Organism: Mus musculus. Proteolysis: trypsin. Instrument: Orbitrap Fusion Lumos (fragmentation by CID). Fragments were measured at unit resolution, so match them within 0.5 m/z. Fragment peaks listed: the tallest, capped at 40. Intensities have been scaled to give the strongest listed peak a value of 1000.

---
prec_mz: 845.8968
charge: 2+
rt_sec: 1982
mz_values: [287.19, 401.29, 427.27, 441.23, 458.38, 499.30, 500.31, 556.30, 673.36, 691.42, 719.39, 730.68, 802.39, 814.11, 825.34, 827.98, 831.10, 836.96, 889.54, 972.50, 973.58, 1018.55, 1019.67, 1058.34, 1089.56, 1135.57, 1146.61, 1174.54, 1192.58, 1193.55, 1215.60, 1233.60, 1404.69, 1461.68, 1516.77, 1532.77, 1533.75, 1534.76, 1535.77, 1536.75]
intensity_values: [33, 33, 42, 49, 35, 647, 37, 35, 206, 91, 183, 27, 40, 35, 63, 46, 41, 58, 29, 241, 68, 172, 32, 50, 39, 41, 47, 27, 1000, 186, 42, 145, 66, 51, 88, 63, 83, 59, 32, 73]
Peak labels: 458.38 -> y4, 673.36 -> y7 +AGS, 802.39 -> y8 +E, 972.50 -> y10 +P(ox)G, 1135.57 -> y11 +Y, 1192.58 -> y12 +G, 1404.69 -> y14 +PD, 499.30 -> b3 +(tmt)-GPD, 556.30 -> b4 +G, 719.39 -> b5 +Y, 889.54 -> b7 +P(ox)G, 1018.55 -> b8 +E, 1089.56 -> b9 +A, 1146.61 -> b10 +G, 1233.60 -> b11 +S, 1516.77 -> b14 +PGE, 441.23 -> y4-NH3, 1174.54 -> y12-H2O, 1215.60 -> b11-H2O, 691.42 -> a5, 836.96 -> p-H2O(2+), 500.31 -> b3 isotope, 973.58 -> y10 isotope, 1019.67 -> b8 isotope, 1193.55 -> y12 isotope
Sequence: (tmt)-GPDGYP(ox)GEAGSPGER (moderate)